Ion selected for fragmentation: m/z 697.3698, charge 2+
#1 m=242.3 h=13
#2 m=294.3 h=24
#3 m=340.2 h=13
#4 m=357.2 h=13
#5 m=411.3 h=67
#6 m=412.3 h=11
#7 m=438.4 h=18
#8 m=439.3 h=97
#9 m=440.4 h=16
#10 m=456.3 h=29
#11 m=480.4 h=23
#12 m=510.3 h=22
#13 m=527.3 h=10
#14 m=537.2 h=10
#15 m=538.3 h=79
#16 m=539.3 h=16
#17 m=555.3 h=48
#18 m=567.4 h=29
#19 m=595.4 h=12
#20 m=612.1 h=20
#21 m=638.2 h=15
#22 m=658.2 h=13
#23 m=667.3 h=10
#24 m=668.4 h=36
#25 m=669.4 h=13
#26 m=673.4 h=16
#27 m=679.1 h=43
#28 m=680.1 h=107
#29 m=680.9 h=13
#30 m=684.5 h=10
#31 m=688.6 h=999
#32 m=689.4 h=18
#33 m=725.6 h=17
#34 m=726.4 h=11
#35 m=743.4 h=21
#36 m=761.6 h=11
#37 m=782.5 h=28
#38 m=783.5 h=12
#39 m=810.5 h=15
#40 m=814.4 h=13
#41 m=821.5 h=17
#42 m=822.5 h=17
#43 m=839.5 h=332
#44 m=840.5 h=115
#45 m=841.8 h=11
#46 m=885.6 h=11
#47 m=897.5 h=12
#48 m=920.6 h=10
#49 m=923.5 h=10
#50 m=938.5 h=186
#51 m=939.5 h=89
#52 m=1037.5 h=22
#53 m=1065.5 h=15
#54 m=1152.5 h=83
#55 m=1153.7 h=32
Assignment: QIDVVGNTSSVFK
Certainty: secure, 99%
Theoretical neutral mass: 1392.7249 Da
Precursor mass error: +0.1 ppm
Share of listed intensity explained: 81%
Cleavages seen: 9 of 12
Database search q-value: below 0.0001
Residues the ladder does not order: Q1-I2, S10-V11, F12-K13
Peaks accounted for: y2 at 294.3 | y8-H2O++ at 411.3 | b4-NH3 at 439.3 | b4-NH3 M+1 at 440.4 | b4 at 456.3 | y4 at 480.4 | y10-H2O++ at 510.3 | b5-NH3 at 538.3 | b5-NH3 M+1 at 539.3 | b5 at 555.3 | y5 at 567.4 | y6 at 668.4 | y6 M+1 at 669.4 | precursor-H2O++ at 688.6 | y7 at 782.5 | y7 M+1 at 783.5 | y8 at 839.5 | y8 M+1 at 840.5 | y9 at 938.5 | y9 M+1 at 939.5 | y10 at 1037.5 | y11 at 1152.5 | y11 M+1 at 1153.7

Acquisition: Species listed for the study: Bathymodiolus thermophilus and Bathymodiolus azoricus. Sample conditions: material: gill tissue. Digestion protease: trypsin. Fragment tolerance: 0.5 m/z.